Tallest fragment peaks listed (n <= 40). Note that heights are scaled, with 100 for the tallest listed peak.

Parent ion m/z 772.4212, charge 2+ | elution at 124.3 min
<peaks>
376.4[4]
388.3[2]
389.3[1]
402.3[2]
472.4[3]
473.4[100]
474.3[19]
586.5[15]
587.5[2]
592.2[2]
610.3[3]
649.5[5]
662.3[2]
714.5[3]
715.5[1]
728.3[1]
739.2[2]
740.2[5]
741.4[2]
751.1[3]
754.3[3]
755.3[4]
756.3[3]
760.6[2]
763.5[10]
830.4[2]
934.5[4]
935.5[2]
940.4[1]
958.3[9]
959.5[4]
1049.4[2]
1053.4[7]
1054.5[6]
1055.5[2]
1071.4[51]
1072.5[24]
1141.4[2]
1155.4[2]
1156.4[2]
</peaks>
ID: VFFTDYGQIPK[TMT6plex] 0.99
Elemental formula: C72[13C]4H111N14[15N]O19
Calculated monoisotopic mass: 1542.8285 Da
Mass error: -0.4 ppm
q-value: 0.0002
From protein: Prolow-density lipoprotein receptor-related protein 1 (Lrp1, Q91ZX7)
Protein positions: 338-348
Measured neutral mass: 1542.828 Da
Stretches of unproven order: V1-F2, F3-D5, Y6-G7
Interpreted peaks: y_1 at 376.4, y_2 at 473.4, y_3 at 586.5, y_4 at 714.5, y_6 at 934.5, y_9^2 at 649.5, b_5 at 610.3, b_8 at 958.3, b_9 at 1071.4, b_6-H2O at 755.3, prec-H2O^2 at 763.5, y_2 13C at 474.3, y_3 13C at 587.5, y_4 13C at 715.5, y_6 13C at 935.5, b_8 13C at 959.5, b_9 13C at 1072.5

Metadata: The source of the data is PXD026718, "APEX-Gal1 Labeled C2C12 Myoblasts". The sample comes from Mus musculus. Experimental condition: strain: C2C12; material: myoblast cells; treatment: APEX-galectin-1 proximity labeling; extract: streptavidin enrichment of biotinylated proteins. Digestion of the proteins employed trypsin. Precursors were fragmented using CID; instrument: Orbitrap Fusion. Fragment masses are of low resolution, good to about 0.5 m/z.